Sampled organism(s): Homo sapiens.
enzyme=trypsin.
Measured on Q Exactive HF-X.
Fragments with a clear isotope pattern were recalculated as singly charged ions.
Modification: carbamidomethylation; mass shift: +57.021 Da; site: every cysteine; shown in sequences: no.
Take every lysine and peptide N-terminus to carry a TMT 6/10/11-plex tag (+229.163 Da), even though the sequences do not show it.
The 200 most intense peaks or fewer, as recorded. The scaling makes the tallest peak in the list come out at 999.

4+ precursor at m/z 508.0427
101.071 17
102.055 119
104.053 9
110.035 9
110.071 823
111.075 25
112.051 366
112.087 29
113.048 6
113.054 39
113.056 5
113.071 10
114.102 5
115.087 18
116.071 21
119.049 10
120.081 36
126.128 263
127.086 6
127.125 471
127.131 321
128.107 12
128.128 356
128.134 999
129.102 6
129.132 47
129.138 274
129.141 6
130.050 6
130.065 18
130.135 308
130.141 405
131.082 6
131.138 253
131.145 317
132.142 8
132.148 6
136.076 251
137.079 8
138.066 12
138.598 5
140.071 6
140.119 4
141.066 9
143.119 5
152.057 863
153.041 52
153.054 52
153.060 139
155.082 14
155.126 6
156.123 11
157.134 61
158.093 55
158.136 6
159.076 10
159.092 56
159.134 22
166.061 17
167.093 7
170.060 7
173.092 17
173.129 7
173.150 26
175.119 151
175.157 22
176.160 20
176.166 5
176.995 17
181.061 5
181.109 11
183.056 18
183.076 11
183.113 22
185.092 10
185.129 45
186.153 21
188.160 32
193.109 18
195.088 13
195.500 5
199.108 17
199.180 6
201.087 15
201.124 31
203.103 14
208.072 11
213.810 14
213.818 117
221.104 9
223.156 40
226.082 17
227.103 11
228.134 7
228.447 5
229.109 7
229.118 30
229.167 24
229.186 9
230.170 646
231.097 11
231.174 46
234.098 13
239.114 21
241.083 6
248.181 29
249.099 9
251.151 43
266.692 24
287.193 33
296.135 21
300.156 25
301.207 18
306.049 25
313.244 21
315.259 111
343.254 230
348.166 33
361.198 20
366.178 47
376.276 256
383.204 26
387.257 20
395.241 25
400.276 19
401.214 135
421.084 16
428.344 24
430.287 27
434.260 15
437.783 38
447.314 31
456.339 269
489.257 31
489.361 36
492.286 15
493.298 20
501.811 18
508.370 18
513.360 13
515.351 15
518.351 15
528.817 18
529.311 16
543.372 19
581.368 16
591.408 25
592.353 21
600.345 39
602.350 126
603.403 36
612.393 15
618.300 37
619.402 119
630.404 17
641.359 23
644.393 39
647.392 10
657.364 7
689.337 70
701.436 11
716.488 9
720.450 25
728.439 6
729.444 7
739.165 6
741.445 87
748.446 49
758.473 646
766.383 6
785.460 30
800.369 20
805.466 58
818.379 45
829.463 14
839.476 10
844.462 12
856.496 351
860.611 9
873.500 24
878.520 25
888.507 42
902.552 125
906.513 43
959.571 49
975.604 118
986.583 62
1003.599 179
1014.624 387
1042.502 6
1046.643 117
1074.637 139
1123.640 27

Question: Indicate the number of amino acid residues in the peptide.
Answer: It contains 13 residues.

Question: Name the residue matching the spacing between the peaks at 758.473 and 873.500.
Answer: The two peaks differ by 115.027; this matches aspartate (D), residue mass 115.027.

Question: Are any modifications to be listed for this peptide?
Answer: No reportable modification.

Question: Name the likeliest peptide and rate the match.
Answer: ILYEGTHLDPERK (confidence 0.99)

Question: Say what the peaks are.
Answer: 376.276 is y1; 266.692 is y2++; 758.473 is y4; 873.500 is y5; 986.583 is y6; 1123.640 is y7; 641.359 is y9++; 343.254 is b1; 456.339 is b2; 619.402 is b3; 748.446 is b4; 805.466 is b5; 906.513 is b6; 515.351 is y2-NH3; 644.393 is y3-NH3; 741.445 is y4-NH3; 888.507 is b6-H2O; 315.259 is a1; 428.344 is a2; 591.408 is a3; 720.450 is a4; 878.520 is a6; 296.135 is GTH internal; 366.178 is HLD internal; 383.204 is PER internal; 102.055 is immonium E; 110.071 is immonium H; 112.087 is immonium R-NH3; 136.076 is immonium Y; 230.170 is whole tag; 126.128 is reporter; 127.125 is reporter; 127.131 is reporter; 128.128 is reporter; 128.134 is reporter; 129.132 is reporter; 129.138 is reporter; 129.141 is reporter; 130.135 is reporter; 130.141 is reporter; 131.138 is reporter; 131.145 is reporter; 111.075 is immonium H iso1; 132.142 is reporter iso1; 132.148 is reporter iso1; 137.079 is immonium Y iso1; 231.174 is whole tag iso1

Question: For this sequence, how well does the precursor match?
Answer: The error is +0.4 ppm relative to the theoretical m/z of 508.0425.

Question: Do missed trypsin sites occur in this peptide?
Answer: 1, on the C-terminal side of R12.

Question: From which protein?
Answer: Cytochrome c oxidase assembly protein COX20, mitochondrial (COX20, Q5RI15), residues 99 to 111.